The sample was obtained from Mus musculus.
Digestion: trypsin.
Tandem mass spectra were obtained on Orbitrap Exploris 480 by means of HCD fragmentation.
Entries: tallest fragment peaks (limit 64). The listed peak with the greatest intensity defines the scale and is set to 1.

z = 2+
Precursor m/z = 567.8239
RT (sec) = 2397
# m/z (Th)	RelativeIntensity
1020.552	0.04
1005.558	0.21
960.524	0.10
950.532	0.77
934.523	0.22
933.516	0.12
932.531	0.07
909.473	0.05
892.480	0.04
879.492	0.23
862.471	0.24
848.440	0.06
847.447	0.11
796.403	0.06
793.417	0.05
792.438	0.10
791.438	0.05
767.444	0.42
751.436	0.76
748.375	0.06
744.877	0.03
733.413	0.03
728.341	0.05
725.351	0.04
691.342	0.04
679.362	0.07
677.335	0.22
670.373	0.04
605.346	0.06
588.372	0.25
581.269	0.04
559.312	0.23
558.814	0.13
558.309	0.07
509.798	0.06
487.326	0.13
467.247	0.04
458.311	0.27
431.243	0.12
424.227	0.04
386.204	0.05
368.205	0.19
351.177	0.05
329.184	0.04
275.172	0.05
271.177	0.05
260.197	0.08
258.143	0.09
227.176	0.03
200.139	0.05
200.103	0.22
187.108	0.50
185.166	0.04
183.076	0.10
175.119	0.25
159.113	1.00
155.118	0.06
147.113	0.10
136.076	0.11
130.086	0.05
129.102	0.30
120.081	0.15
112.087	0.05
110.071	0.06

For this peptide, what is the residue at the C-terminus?
R, that is, arginine.

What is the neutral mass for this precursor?
1133.633 Da, from (m/z − 1.00728) × 2.

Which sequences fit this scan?
PNRPPDAVLR
Match probability: 98%
Other possibilities: none found

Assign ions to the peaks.
112.087 immonium R-NH3
175.119 y1
271.177 y2-NH3
351.177 b3-NH3
368.205 b3
424.227 b8(2+)
458.311 y4
558.814 parent-H2O(2+)
559.312 parent-NH3(2+)
677.335 b6
748.375 b7
767.444 y7
847.447 b8
932.531 a9
960.524 b9
1020.552 y9-NH3